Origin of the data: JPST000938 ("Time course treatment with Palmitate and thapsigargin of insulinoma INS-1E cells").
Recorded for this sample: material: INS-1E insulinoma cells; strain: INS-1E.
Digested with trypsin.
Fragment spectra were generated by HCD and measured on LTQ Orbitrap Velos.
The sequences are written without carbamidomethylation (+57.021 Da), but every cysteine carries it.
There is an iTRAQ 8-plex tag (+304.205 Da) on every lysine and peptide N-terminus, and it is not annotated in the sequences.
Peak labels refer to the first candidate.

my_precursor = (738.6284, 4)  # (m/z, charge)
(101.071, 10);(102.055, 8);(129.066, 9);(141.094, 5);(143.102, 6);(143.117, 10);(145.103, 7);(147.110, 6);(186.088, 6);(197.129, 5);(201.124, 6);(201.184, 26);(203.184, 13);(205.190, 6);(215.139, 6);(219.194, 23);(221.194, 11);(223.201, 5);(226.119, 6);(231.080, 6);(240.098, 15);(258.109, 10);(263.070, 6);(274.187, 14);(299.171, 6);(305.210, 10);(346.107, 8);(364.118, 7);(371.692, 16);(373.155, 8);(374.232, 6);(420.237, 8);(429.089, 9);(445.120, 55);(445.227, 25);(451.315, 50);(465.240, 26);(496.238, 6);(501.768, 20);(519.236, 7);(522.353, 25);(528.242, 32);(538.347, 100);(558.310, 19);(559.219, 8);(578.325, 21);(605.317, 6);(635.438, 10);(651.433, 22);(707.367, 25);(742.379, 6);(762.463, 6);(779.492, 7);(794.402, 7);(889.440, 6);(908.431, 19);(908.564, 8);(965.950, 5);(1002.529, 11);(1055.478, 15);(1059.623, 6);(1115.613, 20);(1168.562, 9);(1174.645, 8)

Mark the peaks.
mz,ion
451.32,y(1) +K
538.35,y(2) +S
651.43,y(3) +I
779.49,y(4) +Q
465.24,b(1) +C
578.33,b(2) +I
707.37,b(3) +E
794.40,b(4) +S
908.43,b(5) +N
1055.48,b(6) +M(ox)
1168.56,b(7) +L
762.46,y(4)-NH3
299.17,int. LQG
346.11,int. TDM(ox)-H2O
364.12,int. TDM(ox)
101.07,immonium Q
102.06,immonium E
305.21,cleaved tag

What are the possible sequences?
CIESNM(ox)LTDM(ox)TLQGIEQISK, near certain